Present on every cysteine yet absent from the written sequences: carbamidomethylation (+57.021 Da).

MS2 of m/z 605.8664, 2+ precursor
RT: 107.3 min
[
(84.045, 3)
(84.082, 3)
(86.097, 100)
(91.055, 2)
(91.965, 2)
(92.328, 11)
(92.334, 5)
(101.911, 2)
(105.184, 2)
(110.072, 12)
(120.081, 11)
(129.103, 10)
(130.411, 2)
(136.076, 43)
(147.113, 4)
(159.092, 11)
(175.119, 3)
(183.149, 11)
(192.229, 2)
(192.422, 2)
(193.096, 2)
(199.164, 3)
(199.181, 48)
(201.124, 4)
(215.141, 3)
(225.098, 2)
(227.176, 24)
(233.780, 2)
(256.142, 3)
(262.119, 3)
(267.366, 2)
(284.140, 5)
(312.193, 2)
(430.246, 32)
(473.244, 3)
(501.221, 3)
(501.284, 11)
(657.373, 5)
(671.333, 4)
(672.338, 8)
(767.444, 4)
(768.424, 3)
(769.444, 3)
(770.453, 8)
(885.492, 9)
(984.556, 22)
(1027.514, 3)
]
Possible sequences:
* IIVDLGVAPWK - very high
Modifications: none
Chemical formula: C59H95N13O14
Calculated monoisotopic mass: 1209.7121 Da
Mass error: +5.0 ppm
Bonds covered: 7 of 10
Measured neutral mass: 1209.718 Da
Residues the ladder does not order: G6-V7, P9-W10
Fragment ions: imm K-NH3 84.082; imm L/I 86.097; y1-H2O 129.103; y1 147.113; imm W 159.092; a2 199.181; b2 227.176; internal PW 284.140; y3 430.246; y4 501.284; y6 657.373; y7 770.453; y8 885.492; y9 984.556

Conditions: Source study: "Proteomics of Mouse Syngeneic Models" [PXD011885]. Organism: Mus musculus. The sample: strain: EL4; tumor type: T cell lymphoma; extract: membrane-enriched fraction. Enzymatic digestion was performed using trypsin. Spectra were acquired by HCD fragmentation; the instrument was Q Exactive.